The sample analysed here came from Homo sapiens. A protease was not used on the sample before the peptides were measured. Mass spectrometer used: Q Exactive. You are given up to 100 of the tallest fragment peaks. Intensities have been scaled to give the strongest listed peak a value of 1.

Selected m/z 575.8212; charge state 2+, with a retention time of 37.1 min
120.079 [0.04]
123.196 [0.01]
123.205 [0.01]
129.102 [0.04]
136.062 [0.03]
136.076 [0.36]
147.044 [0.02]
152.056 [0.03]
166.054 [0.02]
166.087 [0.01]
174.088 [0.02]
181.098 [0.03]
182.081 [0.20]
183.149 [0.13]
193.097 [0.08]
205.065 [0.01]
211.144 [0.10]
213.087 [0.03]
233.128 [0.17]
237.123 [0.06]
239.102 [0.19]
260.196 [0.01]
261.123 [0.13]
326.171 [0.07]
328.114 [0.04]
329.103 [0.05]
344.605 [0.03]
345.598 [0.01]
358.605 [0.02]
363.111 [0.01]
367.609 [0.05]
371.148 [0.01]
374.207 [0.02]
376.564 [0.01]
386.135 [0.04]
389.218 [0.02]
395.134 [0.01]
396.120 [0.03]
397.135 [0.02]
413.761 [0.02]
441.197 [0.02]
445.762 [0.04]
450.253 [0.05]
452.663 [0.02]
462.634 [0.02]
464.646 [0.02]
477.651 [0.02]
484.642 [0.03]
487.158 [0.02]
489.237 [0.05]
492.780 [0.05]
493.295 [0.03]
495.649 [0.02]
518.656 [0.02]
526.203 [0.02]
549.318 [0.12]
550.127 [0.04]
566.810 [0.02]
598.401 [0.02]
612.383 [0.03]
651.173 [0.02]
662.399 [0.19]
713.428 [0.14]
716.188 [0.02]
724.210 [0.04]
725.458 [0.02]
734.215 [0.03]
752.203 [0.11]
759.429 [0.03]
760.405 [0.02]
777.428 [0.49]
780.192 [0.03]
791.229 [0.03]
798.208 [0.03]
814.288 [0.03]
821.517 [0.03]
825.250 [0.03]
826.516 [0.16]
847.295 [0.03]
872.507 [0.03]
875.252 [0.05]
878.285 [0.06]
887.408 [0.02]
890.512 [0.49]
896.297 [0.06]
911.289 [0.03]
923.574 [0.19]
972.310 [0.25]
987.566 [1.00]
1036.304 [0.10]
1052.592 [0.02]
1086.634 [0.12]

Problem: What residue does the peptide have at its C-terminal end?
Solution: Methionine (M).

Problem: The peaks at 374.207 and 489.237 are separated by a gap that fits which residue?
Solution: Gap of 115.030 observed, consistent with residue mass 115.027 for aspartate (D).

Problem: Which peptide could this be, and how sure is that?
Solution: YPLDIVRKM(+15.99) (prob. 99%)

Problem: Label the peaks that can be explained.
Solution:
  136.076 imm. Y
  166.054 y1
  183.149 internal PL-CO
  211.144 internal PL
  233.128 a2
  261.123 b2
  326.171 internal PLD
  374.207 b3
  389.218 y6(2+)
  413.761 y7-CH4SO(2+)
  445.762 y7(2+)
  450.253 y3
  489.237 b4
  493.295 b8(2+)
  549.318 y4
  566.810 p-H2O(2+)
  598.401 y5-CH4SO
  662.399 y5
  713.428 y6-CH4SO
  760.405 y6-NH3
  777.428 y6
  826.516 y7-CH4SO
  872.507 y7-H2O
  890.512 y7
  923.574 y8-CH4SO
  987.566 y8

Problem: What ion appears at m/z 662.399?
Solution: Assignment for m/z 662.399: y5, i.e. the last 5 residues (IVRKM), charge 1+.